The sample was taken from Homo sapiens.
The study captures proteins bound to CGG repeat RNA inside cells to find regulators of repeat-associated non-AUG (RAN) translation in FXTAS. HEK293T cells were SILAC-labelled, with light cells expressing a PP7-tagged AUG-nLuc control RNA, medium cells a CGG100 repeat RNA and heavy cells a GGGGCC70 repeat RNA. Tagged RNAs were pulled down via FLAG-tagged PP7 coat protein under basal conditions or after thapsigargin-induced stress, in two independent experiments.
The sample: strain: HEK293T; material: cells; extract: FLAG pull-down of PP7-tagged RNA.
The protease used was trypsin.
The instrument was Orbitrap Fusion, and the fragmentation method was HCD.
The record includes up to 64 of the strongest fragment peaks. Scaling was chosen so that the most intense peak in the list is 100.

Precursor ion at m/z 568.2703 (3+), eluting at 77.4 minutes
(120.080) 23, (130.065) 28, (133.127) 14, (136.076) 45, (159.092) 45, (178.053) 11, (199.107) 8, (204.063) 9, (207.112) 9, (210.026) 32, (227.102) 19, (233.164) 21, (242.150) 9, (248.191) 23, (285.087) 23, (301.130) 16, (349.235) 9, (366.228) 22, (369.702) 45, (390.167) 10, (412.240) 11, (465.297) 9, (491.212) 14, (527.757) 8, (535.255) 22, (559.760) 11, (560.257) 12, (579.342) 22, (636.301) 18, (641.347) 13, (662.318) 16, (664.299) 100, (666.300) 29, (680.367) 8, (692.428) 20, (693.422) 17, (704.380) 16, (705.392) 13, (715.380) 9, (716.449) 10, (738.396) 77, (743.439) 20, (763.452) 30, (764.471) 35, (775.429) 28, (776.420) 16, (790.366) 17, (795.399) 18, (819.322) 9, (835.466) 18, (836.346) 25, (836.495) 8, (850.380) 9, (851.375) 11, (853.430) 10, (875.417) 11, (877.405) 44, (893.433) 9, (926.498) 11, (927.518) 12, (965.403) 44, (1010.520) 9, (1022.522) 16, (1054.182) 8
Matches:
- NR(+6.02)EEEWDPEYTPK(+4.03) | 99%
Mods: a heavy SILAC label on R2 and a SILAC label on K13; Chemical formula: C68[13C]6H101[2H]4N19O27; Monoisotopic mass: 1701.7880 Da; Error: +0.6 ppm; Explained intensity: 38%; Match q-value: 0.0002; From protein: Thyroid hormone receptor-associated protein 3 (THRAP3, Q9Y2W1); Protein positions: 864-876; Species: Homo sapiens; Order taken from the database: N1-E4, E9-Y10, P12-K13
Peak annotations: 133.13 [y1-H2O]; 136.08 [immonium Y]; 159.09 [immonium W]; 248.19 [y2]; 349.24 [y3]; 369.70 [y6^2]; 390.17 [internal PEY]; 491.21 [internal PEYT]; 535.26 [b4]; 636.30 [a5]; 641.35 [y5]; 664.30 [b5]; 738.40 [y6]; 850.38 [b6]; 853.43 [y7]; 965.40 [b7]